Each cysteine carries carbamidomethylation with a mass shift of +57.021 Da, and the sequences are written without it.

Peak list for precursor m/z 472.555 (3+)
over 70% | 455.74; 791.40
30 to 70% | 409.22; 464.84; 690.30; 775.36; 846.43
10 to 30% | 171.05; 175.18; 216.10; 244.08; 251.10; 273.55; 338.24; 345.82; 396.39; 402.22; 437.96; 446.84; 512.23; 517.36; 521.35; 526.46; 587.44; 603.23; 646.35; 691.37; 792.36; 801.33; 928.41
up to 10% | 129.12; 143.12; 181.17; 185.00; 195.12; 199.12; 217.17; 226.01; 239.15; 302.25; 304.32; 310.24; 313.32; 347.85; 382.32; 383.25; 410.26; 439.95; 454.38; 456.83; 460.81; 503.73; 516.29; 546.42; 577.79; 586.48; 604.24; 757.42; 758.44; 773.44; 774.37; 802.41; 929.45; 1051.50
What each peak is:
175.18: y1
216.10: a2
226.01: b2-H2O
244.08: b2
302.25: y5^2
310.24: y8^3
313.32: b5^2
338.24: y2
345.82: y6^2
347.85: y9^3
396.39: y7^2
409.22: y3
410.26: y3 M+1
455.74: y8-H2O^2
464.84: y8^2
512.23: y9-H2O^2
521.35: y9^2
546.42: y4
577.79: y10-H2O^2
603.23: y5
604.24: y5 M+1
690.30: y6
691.37: y6 M+1
791.40: y7
792.36: y7 M+1
928.41: y8
929.45: y8 M+1
Candidate peptides:
1. NEMLHTSGHAYR - 0.99
Monoisotopic mass: 1414.6412 Da | Intensity explained: 57% | Cleavages seen: 10 of 11

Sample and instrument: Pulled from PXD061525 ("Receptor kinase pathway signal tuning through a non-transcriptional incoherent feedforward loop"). This sample is of Arabidopsis thaliana origin. Experimental condition: treatment: CLE45 peptide; material: roots; dose: 20 nM; time: 3 h treatment; extract: anti-GFP immunoprecipitate, gel lane 15-250 kDa. Digestion of the proteins employed trypsin. Measurements were performed with Orbitrap Fusion as the instrument. The fragment scans are low resolution (about ±0.5 m/z).